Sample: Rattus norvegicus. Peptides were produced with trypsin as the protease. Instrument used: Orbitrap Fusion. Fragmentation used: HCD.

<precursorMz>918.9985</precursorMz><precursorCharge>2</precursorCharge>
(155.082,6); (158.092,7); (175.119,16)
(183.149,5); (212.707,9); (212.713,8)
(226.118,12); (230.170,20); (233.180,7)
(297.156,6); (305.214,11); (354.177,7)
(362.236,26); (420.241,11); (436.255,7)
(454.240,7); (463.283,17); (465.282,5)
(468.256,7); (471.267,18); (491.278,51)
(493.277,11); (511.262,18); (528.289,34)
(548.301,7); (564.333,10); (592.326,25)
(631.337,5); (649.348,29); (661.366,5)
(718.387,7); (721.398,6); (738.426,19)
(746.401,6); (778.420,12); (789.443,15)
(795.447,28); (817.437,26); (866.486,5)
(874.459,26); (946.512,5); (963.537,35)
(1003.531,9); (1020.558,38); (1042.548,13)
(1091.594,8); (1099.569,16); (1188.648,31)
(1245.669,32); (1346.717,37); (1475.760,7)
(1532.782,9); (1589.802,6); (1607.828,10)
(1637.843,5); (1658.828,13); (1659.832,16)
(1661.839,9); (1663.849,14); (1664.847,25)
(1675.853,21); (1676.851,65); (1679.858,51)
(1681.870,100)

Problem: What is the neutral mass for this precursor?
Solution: By the relation M = (m/z − 1.00728) × 2, M is 1835.982 Da.

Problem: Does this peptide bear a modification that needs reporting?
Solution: Yep: a TMTpro tag on the N-terminus.

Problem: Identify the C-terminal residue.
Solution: Arginine (R).

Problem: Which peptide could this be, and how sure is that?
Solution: [+304.2071]-GETGPAGPAGPIGPAGAR
ID confidence: confident

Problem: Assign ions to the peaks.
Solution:
int GP: 155.082
y1-NH3: 158.092
y1: 175.119
int GPA: 226.118
int AGPA: 297.156
tag ion: 305.214
b1: 362.236
int PAGPI: 436.255
y5-NH3: 454.240
a2: 463.283
y5: 471.267
b2: 491.278
int PAGPIG: 493.277
y6-NH3: 511.262
y6: 528.289
a3: 564.333
b3: 592.326
b4-H2O: 631.337
b4: 649.348
y8-NH3: 721.398
y8: 738.426
b5: 746.401
y9-NH3: 778.420
a6: 789.443
y9: 795.447
b6: 817.437
y10: 866.486
b7: 874.459
y11-NH3: 946.512
y11: 963.537
y12-NH3: 1003.531
y12: 1020.558
b9: 1042.548
y13: 1091.594
b10: 1099.569
y14: 1188.648
y15: 1245.669
y16: 1346.717
y17: 1475.760

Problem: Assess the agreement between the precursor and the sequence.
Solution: Calculated m/z 918.9980 implies an error of +0.5 ppm.

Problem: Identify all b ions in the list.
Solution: b1, b2, b3, b4, b5, b6, b7, b9 and b10.

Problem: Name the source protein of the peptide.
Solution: Collagen alpha-1(I) chain (Col1a1, P02454), residues 1056 to 1073.

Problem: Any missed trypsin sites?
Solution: Missed cleavages: none.